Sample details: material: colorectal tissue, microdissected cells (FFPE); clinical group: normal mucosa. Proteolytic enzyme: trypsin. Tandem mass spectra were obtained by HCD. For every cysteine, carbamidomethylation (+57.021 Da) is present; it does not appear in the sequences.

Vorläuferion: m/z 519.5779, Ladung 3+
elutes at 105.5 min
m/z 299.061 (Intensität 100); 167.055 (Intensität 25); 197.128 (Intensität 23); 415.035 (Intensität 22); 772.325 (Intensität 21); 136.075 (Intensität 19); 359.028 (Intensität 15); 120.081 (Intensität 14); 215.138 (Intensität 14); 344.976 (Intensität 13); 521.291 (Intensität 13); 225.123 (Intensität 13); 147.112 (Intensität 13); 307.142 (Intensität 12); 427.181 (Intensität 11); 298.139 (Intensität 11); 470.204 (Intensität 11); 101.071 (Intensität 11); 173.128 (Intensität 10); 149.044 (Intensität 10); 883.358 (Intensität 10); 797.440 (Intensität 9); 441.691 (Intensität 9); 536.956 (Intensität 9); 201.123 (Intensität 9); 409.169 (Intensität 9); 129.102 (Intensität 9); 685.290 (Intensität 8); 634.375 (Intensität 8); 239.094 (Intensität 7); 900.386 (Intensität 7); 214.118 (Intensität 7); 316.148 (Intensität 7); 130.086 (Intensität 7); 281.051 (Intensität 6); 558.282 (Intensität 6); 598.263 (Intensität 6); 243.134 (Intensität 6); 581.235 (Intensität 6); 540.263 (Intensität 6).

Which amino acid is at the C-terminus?
Lysine [K].

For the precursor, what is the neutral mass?
The expression (m/z − 1.00728) × 3 evaluates to 1555.712 Da.

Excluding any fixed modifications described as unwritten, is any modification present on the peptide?
Negative.

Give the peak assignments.
imm. Q = 101.071; y1-H2O+ = 129.102; y1-NH3+ = 130.086; imm. Y = 136.075; y1+ = 147.112; a2+ = 215.138; b2-H2O+ = 225.123; b2+ = 243.134; internal LDS-H2O = 298.139; y2+ = 307.142; internal LDS = 316.148; b4-H2O+ = 427.181; y7-H2O++ = 441.691; y3+ = 470.204; b5-H2O+ = 540.263; b5+ = 558.282; y4-NH3+ = 581.235; y4+ = 598.263; y5+ = 685.290; y6+ = 772.325; y7-NH3+ = 883.358; y7+ = 900.386

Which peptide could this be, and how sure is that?
ELDSLVQSSQYCK
Confidence: 99%

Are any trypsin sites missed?
None were missed.

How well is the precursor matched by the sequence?
The error is -4.5 ppm relative to the theoretical m/z of 519.5802.